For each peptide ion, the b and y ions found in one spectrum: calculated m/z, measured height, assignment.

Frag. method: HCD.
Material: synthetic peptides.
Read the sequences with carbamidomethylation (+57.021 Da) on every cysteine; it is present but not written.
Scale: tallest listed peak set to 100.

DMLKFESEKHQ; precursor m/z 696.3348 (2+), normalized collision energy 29
-----
  147.076 | 100 (y1)
  247.075 | 30 (b2)
  284.135 | 72 (y2)
  360.159 | 35 (b3)
  412.230 | 7 (y3)
  488.254 | 3 (b4)
  516.759 | 21 (y8^2)
  573.301 | 19 (y9^2)
  623.300 | 86 (b10^2)
  628.305 | 11 (y5)
  635.322 | 7 (b5)
  757.348 | 13 (y6)
  764.365 | 5 (b6)
  904.416 | 30 (y7)
  980.439 | 3 (b8)
  1032.511 | 23 (y8)
  1108.534 | 7 (b9)
  1245.593 | 14 (b10)
-----

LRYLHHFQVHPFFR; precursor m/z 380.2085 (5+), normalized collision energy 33
-----
  175.119 | 70 (y1)
  217.132 | 27 (b3^2)
  270.192 | 31 (b2)
  283.658 | 50 (y4^2)
  322.187 | 44 (y2)
  410.732 | 32 (b6^2)
  433.256 | 16 (b3)
  469.256 | 100 (y3)
  484.267 | 19 (b7^2)
  548.296 | 24 (b8^2)
  566.309 | 78 (y4)
  683.399 | 52 (b5)
  703.367 | 11 (y5)
-----

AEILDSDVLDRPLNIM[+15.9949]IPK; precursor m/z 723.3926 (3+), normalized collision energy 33
-----
  147.113 | 27 (y1)
  201.087 | 100 (b2)
  244.166 | 96 (y2)
  314.171 | 49 (b3)
  357.250 | 15 (y3)
  549.329 | 13 (y9^2)
  712.918 | 15 (y12^2)
  770.432 | 16 (y13^2)
  813.948 | 42 (y14^2)
  871.461 | 82 (y15^2)
  928.003 | 90 (y16^2)
  984.545 | 42 (y17^2)
-----

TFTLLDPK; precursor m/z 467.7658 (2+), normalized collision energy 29
-----
  147.113 | 7 (y1)
  244.166 | 100 (y2)
  249.123 | 29 (b2)
  293.184 | 1 (y5^2)
  343.708 | 1 (y6^2)
  350.171 | 7 (b3)
  359.193 | 11 (y3)
  417.242 | 5 (y7^2)
  463.255 | 1 (b4)
  472.277 | 13 (y4)
  576.339 | 1 (b5)
  585.361 | 15 (y5)
  686.408 | 79 (y6)
  691.366 | 1 (b6)
  833.477 | 4 (y7)
-----

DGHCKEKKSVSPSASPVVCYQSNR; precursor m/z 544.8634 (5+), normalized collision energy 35
-----
  173.056 | 3 (b2)
  175.119 | 85 (y1)
  252.630 | 5 (y4^2)
  289.162 | 15 (y2)
  310.115 | 23 (b3)
  334.162 | 6 (y5^2)
  376.194 | 96 (y3)
  414.177 | 11 (y6^2)
  451.891 | 11 (b12^3)
  470.145 | 9 (b4)
  480.902 | 10 (b13^3)
  492.240 | 8 (b8^2)
  504.252 | 100 (y4)
  504.581 | 31 (b14^3)
  533.591 | 79 (b15^3)
  561.772 | 11 (y9^2)
  565.942 | 31 (b16^3)
  585.290 | 7 (b10^2)
  598.240 | 5 (b5)
  598.965 | 12 (b17^3)
  628.806 | 16 (b11^2)
  640.806 | 10 (y11^2)
  667.316 | 98 (y5)
  677.333 | 13 (b12^2)
  720.849 | 13 (b13^2)
  756.367 | 34 (b14^2)
  799.883 | 69 (b15^2)
  827.346 | 68 (y6)
  848.410 | 8 (b16^2)
  897.944 | 30 (b17^2)
  926.415 | 22 (y7)
  947.478 | 6 (b18^2)
-----

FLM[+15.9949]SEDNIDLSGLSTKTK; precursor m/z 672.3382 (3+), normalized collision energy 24
-----
  147.113 | 2 (y1)
  248.160 | 2 (y2)
  261.160 | 24 (b2)
  367.724 | 1 (y7^2)
  376.255 | 1 (y3)
  408.195 | 13 (b3)
  411.240 | 3 (y8^2)
  467.782 | 6 (y9^2)
  477.303 | 2 (y4)
  495.227 | 1 (b4)
  525.295 | 3 (y10^2)
  564.335 | 6 (y5)
  581.838 | 1 (y11^2)
  624.270 | 2 (b5)
  638.859 | 3 (y12^2)
  677.419 | 2 (y6)
  696.372 | 9 (y13^2)
  734.441 | 12 (y7)
  760.894 | 7 (y14^2)
  804.410 | 61 (y15^2)
  821.473 | 17 (y8)
  853.340 | 7 (b7)
  877.927 | 100 (y16^2)
  934.469 | 6 (y17^2)
  934.951 | 7 (b17^2)
  966.424 | 2 (b8)
  1049.584 | 9 (y10)
  1081.451 | 7 (b9)
  1338.588 | 1 (b12)
-----

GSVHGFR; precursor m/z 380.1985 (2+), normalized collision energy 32
-----
  145.061 | 3 (b2)
  175.119 | 50 (y1)
  258.638 | 100 (y4^2)
  308.172 | 4 (y5^2)
  322.187 | 17 (y2)
  379.209 | 74 (y3)
  516.268 | 65 (y4)
  615.336 | 13 (y5)
-----

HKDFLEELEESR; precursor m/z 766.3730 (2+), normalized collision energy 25
-----
  175.119 | 7 (y1)
  262.151 | 22 (y2)
  266.161 | 61 (b2)
  381.188 | 15 (b3)
  520.236 | 5 (y4)
  528.257 | 4 (b4)
  633.320 | 5 (y5)
  641.341 | 8 (b5)
  697.844 | 58 (y11^2)
  762.363 | 19 (y6)
  770.383 | 10 (b6)
  891.405 | 21 (y7)
  1004.490 | 20 (y8)
  1151.558 | 31 (y9)
  1266.585 | 100 (y10)
  1270.595 | 6 (b10)
  1394.680 | 11 (y11)
-----

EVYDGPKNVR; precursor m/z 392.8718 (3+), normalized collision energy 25
-----
  175.119 | 1 (y1)
  229.118 | 1 (b2)
  258.666 | 1 (y4^2)
  274.187 | 1 (y2)
  307.193 | 3 (y5^2)
  335.703 | 37 (y6^2)
  388.230 | 3 (y3)
  393.217 | 39 (y7^2)
  474.749 | 100 (y8^2)
  516.325 | 2 (y4)
  524.283 | 5 (y9^2)
  613.378 | 1 (y5)
  670.399 | 3 (y6)
  785.426 | 1 (y7)
-----